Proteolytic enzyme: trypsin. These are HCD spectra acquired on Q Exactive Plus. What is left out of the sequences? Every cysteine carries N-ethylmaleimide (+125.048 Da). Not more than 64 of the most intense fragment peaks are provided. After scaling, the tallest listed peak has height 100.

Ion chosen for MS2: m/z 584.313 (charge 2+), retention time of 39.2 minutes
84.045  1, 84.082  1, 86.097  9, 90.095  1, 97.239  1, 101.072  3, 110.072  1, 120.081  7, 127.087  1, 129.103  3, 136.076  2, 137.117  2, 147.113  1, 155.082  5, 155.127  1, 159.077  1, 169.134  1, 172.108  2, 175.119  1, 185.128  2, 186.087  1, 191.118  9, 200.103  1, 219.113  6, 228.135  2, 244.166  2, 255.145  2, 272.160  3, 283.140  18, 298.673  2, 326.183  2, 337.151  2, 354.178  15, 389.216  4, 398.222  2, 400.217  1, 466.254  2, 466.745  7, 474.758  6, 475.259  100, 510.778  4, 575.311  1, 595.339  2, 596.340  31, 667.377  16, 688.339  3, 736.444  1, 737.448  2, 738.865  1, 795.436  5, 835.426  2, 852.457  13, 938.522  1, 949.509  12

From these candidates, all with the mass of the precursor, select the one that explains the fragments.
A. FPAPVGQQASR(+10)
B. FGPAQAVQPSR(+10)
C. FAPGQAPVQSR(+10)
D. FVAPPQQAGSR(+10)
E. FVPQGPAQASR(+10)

C = FAPGQAPVQSR(+10). How many b and y ions does each candidate match? 4 for A, 8 for B, 13 for C, 4 for D and 3 for E.

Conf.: confident, 99%
Peak labels: {"imm. Q-NH3": 84.045, "imm. Q": 101.072, "imm. F": 120.081, "int PG-CO": 127.087, "int PG": 155.082, "int QA-CO": 172.108, "y1": 185.128, "int GQ": 186.087, "a2": 191.118, "int QA": 200.103, "b2": 219.113, "int VQ": 228.135, "y2": 272.160, "int PGQ": 283.140, "y5 2+": 298.673, "int APGQ": 354.178, "y7-H2O 2+": 389.216, "y7 2+": 398.222, "y3": 400.217, "y9-H2O 2+": 466.254, "y9-NH3 2+": 466.745, "y9 2+": 475.259, "y10 2+": 510.778, "parent-H2O 2+": 575.311, "y5": 596.340, "y6": 667.377, "y7": 795.436, "y8-NH3": 835.426, "y8": 852.457, "y9": 949.509}